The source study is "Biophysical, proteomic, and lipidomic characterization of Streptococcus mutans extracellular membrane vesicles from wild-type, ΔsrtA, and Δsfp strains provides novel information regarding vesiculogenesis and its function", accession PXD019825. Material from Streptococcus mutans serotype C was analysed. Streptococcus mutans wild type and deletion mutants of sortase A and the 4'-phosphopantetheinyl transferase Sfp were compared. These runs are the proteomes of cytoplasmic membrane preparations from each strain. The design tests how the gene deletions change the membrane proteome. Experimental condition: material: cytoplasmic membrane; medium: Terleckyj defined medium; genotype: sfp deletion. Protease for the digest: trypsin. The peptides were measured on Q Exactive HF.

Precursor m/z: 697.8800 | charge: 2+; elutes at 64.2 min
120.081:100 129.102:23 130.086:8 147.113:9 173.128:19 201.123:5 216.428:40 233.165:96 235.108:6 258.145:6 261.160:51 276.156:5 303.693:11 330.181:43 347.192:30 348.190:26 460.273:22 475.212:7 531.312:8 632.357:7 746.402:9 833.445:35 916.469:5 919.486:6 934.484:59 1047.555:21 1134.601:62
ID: LFSLTSNTAIAEK (99%)
Modified residues: none
Elemental formula: C62H103N15O21
Calculated monoisotopic mass: 1393.7453 Da
Mass error: +0.1 ppm
Cleavages seen: 11 of 12
Organism: Streptococcus mutans
Neutral mass: 1393.745 Da
Stretches of unproven order: L1-F2
Fragment ions: 120.081 immonium F, 129.102 y1-H2O, 130.086 y1-NH3, 147.113 y1, 173.128 SL-CO internal, 201.123 SL internal, 233.165 a2, 235.108 FS internal, 258.145 y2-H2O, 261.160 b2, 276.156 y2, 330.181 b3-H2O, 347.192 y3, 348.190 b3, 460.273 y4, 531.312 y5, 632.357 y6, 746.402 y7, 833.445 y8, 916.469 y9-H2O, 934.484 y9, 1047.555 y10, 1134.601 y11